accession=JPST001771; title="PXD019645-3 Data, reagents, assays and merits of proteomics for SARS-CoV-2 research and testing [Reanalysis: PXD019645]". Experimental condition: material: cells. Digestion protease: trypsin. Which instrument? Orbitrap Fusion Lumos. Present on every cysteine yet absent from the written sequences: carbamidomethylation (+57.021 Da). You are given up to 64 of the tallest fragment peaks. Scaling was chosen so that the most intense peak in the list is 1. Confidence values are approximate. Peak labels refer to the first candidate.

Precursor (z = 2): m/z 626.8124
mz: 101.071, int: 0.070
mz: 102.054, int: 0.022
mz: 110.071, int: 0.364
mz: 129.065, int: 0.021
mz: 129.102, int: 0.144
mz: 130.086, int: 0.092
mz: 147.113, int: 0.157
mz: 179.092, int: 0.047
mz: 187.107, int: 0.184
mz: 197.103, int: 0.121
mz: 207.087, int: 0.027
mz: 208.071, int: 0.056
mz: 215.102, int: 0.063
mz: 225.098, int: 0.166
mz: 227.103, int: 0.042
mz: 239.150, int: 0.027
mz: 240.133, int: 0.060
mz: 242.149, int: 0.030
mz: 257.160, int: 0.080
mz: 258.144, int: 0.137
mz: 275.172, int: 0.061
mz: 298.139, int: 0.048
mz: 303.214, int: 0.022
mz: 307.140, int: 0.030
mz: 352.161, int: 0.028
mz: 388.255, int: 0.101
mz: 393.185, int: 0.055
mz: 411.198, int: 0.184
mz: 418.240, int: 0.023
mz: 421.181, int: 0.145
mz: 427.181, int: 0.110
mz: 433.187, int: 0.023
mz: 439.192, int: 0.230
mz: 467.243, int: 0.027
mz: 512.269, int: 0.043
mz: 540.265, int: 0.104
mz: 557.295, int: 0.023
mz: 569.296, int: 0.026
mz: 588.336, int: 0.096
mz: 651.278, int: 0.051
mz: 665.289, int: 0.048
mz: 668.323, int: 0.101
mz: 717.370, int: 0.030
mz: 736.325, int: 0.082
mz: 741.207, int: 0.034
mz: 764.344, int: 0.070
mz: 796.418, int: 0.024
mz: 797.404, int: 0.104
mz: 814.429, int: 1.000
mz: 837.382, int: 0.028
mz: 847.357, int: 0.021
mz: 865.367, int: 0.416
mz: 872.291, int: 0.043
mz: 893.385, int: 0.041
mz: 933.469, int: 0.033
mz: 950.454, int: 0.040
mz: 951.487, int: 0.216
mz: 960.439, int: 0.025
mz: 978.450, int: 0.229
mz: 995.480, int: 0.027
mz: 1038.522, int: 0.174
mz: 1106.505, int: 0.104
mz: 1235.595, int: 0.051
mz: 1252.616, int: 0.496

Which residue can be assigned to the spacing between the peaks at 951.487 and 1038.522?
A gap of 87.035 fits serine (S), residue mass 87.032.

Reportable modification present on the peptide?
No reportable modification.

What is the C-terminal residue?
K, lysine.

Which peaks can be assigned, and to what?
[(147.113, "y1"), (275.172, "y2"), (388.255, "y3"), (588.336, "y5"), (717.370, "y6"), (814.429, "y7"), (951.487, "y8"), (1038.522, "y9"), (569.296, "y10(2+)"), (215.102, "b2"), (439.192, "b4"), (665.289, "b6"), (736.325, "b7"), (865.367, "b8"), (433.187, "b8(2+)"), (978.450, "b9"), (1106.505, "b10"), (129.102, "y1-18"), (130.086, "y1-17"), (257.160, "y2-18"), (258.144, "y2-17"), (796.418, "y7-18"), (797.404, "y7-17"), (933.469, "y8-18"), (467.243, "y8-18(2+)"), (421.181, "b4-18"), (847.357, "b8-18"), (960.439, "b9-18"), (187.107, "a2"), (411.198, "a4"), (950.454, "a9"), (1252.616, "parent"), (197.103, "SH-28 internal"), (207.087, "SH-18 internal"), (225.098, "SH internal"), (227.103, "PE internal"), (242.149, "LQ internal"), (298.139, "PEA internal"), (427.181, "PEAE internal"), (540.265, "PEAEL internal"), (668.323, "PEAELQ internal"), (101.071, "imm(Q)"), (102.054, "imm(E)"), (110.071, "imm(H)")]

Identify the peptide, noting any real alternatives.
1. DVSHPEAELQK | firm

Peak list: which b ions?
b2, b4, b6, b7, b8, b9 and b10.

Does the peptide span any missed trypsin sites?
Zero missed sites.